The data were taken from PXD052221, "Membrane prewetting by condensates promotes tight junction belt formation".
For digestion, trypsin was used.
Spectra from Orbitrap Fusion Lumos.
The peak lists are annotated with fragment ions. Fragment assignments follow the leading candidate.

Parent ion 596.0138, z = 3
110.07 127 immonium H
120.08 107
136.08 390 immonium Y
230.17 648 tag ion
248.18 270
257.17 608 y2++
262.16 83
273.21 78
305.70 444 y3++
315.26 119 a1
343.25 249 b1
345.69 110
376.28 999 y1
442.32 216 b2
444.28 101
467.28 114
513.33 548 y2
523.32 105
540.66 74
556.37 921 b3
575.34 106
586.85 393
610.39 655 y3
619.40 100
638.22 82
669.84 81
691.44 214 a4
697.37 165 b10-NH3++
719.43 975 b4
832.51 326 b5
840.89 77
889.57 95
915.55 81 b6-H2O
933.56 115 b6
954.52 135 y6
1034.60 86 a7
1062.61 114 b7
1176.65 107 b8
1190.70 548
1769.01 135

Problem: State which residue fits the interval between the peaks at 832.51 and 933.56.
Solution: Spacing 101.05 -> threonine (T), residue mass 101.05.

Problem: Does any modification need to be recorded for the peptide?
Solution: Yes, the peptide is modified: a TMT 6/10/11-plex tag on the N-terminus and a TMT 6/10/11-plex tag on K11.

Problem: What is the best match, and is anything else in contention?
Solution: (tmt)-IVNYLTENPHK(tmt) - secure

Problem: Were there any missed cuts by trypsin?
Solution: No missed cleavages.